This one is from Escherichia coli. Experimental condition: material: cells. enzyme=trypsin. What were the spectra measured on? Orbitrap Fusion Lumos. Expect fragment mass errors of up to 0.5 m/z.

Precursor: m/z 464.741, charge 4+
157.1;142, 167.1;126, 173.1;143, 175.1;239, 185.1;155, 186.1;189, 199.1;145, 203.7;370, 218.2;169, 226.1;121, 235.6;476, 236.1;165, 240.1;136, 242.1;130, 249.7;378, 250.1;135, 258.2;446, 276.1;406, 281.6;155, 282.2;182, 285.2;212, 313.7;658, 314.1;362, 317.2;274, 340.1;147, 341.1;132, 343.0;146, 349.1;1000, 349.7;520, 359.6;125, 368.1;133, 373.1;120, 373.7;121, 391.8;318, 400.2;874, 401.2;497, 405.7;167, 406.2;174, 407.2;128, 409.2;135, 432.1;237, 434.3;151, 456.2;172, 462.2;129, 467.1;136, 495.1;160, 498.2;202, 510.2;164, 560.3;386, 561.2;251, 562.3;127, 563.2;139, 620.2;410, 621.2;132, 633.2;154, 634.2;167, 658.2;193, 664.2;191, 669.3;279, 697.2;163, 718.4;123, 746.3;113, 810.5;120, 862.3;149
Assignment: RM[Oxidation]GHAGAIIAGGKGTADEK (99%)
Modified residues: oxidation on M2
Theoretical neutral mass: 1854.9370 Da
Matched intensity: 32%
Species: Escherichia coli
Ion assignments:
- 249.7: b4++
- 276.1: y2
- 285.2: b5++
- 313.7: b6++
- 343.0: b3-H2O
- 349.1: b7++
- 373.1: y3-H2O
- 405.7: b8++
- 432.1: y9++ or b14+++
- 462.2: y4
- 498.2: b4
- 563.2: y5
- 620.2: y6
- 621.2: y6 iso1
- 697.2: b7
- 810.5: b8
- 862.3: y9